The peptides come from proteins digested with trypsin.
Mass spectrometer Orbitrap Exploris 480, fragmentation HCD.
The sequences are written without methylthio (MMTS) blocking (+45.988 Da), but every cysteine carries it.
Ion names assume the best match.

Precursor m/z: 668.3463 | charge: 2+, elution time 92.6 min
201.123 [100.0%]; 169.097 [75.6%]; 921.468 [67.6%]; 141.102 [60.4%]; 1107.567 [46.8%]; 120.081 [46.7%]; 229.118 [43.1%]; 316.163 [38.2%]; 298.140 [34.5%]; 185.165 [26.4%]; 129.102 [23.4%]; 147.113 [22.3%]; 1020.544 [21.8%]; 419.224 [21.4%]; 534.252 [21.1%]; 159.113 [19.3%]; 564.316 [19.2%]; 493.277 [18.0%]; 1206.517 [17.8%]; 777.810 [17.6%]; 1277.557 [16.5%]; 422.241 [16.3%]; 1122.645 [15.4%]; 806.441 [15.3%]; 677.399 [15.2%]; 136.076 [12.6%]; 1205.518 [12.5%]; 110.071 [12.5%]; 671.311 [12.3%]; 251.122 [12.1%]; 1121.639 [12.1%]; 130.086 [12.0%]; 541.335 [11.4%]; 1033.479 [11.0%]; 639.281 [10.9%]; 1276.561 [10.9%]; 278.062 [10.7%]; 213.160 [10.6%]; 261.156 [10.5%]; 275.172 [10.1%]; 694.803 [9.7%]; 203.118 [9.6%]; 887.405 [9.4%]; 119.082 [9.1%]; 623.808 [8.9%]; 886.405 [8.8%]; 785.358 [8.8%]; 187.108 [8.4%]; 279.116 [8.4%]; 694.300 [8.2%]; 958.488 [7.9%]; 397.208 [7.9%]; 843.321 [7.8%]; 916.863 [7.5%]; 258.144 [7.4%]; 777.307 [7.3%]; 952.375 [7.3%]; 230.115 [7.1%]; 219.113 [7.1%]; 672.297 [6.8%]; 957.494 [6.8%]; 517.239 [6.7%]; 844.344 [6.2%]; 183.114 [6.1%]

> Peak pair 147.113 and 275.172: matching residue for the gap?
The residue mass of glutamine (Q) is 128.059, which matches the gap of 128.059.

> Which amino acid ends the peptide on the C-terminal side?
Lysine (K)

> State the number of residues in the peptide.
12 amino acid residues.

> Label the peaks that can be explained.
y1 +K at 147.113 | y2 +Q at 275.172 | y3 +F at 422.241 | y4 +A at 493.277 | y5 +A at 564.316 | y6 +L at 677.399 | y7 +E at 806.441 | y8 +D at 921.468 | y9 +V at 1020.544 | y10 +S at 1107.567 | b2 +DL at 229.118 | y1-18 at 129.102 | y1-17 at 130.086 | y2-17 at 258.144 | b3-18 at 298.140 | b4-18 at 397.208 | a2 at 201.123 | internal SV-28 at 159.113 | internal SV-18 at 169.097 | internal SV at 187.108 | internal AF at 219.113 | immonium F at 120.081

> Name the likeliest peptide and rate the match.
#1 DLSVDELAAFQK, probability 99%